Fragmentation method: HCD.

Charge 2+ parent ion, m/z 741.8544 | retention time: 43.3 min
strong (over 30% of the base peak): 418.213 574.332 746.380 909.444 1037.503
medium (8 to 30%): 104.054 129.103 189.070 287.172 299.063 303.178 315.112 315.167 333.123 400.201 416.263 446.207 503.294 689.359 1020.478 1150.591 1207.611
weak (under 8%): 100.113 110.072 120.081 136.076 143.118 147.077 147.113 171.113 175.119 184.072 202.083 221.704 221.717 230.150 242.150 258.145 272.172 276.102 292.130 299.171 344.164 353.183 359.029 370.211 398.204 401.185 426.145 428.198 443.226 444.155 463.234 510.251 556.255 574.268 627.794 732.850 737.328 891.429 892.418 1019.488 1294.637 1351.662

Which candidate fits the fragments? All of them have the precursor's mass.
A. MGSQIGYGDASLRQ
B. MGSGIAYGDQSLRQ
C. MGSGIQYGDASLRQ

C
For the b and y ions, the match counts are 15 for A, 15 for B and 19 for C.

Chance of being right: 0.99
Interpreted peaks: {"M immonium": 104.05, "Y immonium": 136.08, "internal GI-CO": 143.12, "y1": 147.08, "internal GI": 171.11, "internal GSG-H2O": 184.07, "b2": 189.07, "internal GSG": 202.08, "internal IQ": 242.15, "internal SGI": 258.15, "b3": 276.10, "internal QY": 292.13, "internal GIQ": 299.17, "y2": 303.18, "b4-H2O": 315.11, "internal GSGI": 315.17, "b4": 333.12, "y3": 416.26, "a5": 418.21, "b5-H2O": 428.20, "b5": 446.21, "y4": 503.29, "y9-H2O 2+": 510.25, "b6-H2O": 556.26, "b6": 574.27, "y5": 574.33, "y6": 689.36, "prec-H2O 2+": 732.85, "b7": 737.33, "y7": 746.38, "y8-H2O": 891.43, "y8-NH3": 892.42, "y8": 909.44, "y9-H2O": 1019.49, "y9-NH3": 1020.48, "y9": 1037.50, "y10": 1150.59, "y11": 1207.61, "y12": 1294.64, "y13": 1351.66}